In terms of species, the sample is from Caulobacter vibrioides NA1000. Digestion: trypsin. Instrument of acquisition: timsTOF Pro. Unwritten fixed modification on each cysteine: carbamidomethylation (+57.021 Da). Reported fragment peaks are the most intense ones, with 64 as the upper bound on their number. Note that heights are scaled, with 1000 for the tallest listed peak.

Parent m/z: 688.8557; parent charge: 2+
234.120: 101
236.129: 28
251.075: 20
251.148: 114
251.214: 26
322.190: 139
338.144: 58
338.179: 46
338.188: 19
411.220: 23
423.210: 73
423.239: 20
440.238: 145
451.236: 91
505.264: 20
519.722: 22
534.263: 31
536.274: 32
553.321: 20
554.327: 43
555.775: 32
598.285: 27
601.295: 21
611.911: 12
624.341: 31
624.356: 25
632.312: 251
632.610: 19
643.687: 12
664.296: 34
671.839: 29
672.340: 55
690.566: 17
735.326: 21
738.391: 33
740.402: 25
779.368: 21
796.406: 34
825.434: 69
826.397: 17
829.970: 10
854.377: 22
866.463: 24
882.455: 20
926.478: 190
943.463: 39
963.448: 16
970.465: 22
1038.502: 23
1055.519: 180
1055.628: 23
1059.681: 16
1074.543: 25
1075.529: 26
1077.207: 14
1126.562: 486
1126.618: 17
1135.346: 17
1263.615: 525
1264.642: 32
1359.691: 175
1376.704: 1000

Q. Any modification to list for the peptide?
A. None.

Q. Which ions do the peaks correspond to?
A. y4 440.238 | y5 553.321 | y6 624.356 | y7 738.391 | y8 825.434 | y9 926.478 | y10 1055.519 | y11 1126.562 | y12 1263.615 | y12(2+) 632.312 | b2 251.148 | b3 322.190 | b4 451.236 | b10 1074.543 | y4-NH3 423.210 | y10-NH3 1038.502 | b5-H2O 534.263 | prec 1376.704 | int. HAE 338.144

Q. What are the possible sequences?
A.
- IHAETSNAIHGAR	0.99

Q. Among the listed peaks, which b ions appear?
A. b2, b3, b4 and b10.

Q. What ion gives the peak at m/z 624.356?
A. For m/z 624.356, the assignment is y6: the last 6 residues (AIHGAR), charge 1+.